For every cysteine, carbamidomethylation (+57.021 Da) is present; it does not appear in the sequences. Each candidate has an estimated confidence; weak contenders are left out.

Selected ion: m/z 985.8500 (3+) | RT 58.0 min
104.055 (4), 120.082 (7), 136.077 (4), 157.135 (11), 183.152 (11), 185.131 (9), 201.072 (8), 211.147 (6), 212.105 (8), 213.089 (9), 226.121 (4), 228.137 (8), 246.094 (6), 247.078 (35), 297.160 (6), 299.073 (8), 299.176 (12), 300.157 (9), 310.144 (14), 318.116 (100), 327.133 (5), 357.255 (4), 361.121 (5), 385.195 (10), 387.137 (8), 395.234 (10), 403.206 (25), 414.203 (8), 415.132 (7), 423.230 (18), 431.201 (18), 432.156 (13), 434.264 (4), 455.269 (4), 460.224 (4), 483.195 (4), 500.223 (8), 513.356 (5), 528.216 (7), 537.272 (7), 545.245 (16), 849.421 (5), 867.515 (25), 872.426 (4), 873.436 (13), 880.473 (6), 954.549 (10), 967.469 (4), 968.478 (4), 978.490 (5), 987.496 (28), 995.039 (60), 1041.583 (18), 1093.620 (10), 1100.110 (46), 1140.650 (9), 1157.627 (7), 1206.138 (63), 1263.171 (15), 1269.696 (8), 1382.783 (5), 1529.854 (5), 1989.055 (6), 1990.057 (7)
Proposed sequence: MDAINPDPIPQAYFLEVSSPGAERPLK - 0.99
Formula: C133H207N33O41S; Theoretical neutral mass: 2954.4848 Da; Precursor error: +14.7 ppm; Intensity explained: 80%; Bonds covered: 16 of 26; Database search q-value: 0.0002; Species: Carnobacterium maltaromaticum; Residues whose order the peaks leave open: M1-D2, P8-I9, P10-Y13, P20-E23, P25-K27
Fragment matches:
immonium M 104.055
immonium F 120.082
immonium Y 136.077
internal-AI-CO 157.135
internal-PI-CO 183.152
internal-AI 185.131
internal-PI 211.147
internal-NP 212.105
internal-PD 213.089
internal-PQ 226.121
internal-IN 228.137
b2 247.078
internal-PQA 297.160
internal-AIN 299.176
internal-DAI 300.157
internal-PDP 310.144
b3 318.116
internal-NPD 327.133
y3 357.255
a4 403.206
internal-DAIN 414.203
internal-PDPI 423.230
b4 431.201
y8++ 434.264
internal-PQAY 460.224
y4 513.356
b5-NH3 528.216
b5 545.245
y8 867.515
y9 954.549
b9 967.469
b9 isotope 968.478
y18++ 995.039
y10 1041.583
y20++ 1100.110
y11 1140.650
y21++ 1157.627
y22++ 1206.138
y23++ 1263.171
y12 1269.696
y13 1382.783
y14 1529.854
y18 1989.055
y18 isotope 1990.057

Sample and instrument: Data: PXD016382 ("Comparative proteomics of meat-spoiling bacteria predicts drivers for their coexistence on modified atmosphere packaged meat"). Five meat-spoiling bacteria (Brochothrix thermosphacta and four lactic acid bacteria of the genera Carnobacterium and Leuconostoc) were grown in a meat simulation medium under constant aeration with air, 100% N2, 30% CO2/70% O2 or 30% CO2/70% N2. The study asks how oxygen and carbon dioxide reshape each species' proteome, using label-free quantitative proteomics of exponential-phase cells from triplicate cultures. Sample conditions: material: bacterial cells; medium: meat simulation medium; time: exponential growth phase. Digestion of the proteins employed trypsin. The spectra come from Q Exactive HF-X, and fragmentation was by HCD.